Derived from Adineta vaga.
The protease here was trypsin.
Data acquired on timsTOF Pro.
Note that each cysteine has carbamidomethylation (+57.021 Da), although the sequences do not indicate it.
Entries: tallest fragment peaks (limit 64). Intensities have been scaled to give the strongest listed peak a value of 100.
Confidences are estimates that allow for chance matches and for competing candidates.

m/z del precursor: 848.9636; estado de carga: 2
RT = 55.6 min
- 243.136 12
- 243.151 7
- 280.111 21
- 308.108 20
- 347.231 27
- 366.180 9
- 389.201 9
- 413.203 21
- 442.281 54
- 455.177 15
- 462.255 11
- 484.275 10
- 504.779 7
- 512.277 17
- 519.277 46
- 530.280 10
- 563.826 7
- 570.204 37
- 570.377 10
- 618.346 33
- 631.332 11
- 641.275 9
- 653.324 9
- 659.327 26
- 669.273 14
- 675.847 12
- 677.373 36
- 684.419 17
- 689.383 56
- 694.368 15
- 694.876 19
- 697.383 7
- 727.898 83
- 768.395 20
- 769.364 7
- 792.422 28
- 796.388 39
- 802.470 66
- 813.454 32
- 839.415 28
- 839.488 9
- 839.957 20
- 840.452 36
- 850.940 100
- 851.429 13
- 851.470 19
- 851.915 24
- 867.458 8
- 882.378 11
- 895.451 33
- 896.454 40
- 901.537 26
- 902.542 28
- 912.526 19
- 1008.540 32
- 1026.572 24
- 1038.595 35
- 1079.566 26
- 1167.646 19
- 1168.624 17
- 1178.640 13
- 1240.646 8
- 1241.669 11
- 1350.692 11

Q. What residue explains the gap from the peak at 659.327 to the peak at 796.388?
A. The residue matching the gap of 137.061 is histidine (H), residue mass 137.059.

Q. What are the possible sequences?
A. {"LETSVEHVLAVGDISK": 0.99}

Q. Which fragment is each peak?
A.
727.90  y14²⁺
802.47  y8
689.38  y7
519.28  y5
796.39  b7
677.37  y13²⁺
840.45  prec-NH3²⁺
1038.60  y10
618.35  y6
895.45  b8
1008.54  b9
792.42  y15²⁺
902.54  y9 isotope
347.23  y3
901.54  y9
659.33  b6
1079.57  b10
413.20  b4-H2O
839.96  prec-H2O²⁺
768.40  a7
1167.65  y11
512.28  b5-H2O
1178.64  b11
675.85  b13²⁺
243.14  b2
1350.69  b13
631.33  a6
462.26  y4
530.28  b5
366.18  int(VEH)
867.46  a8
504.78  b9²⁺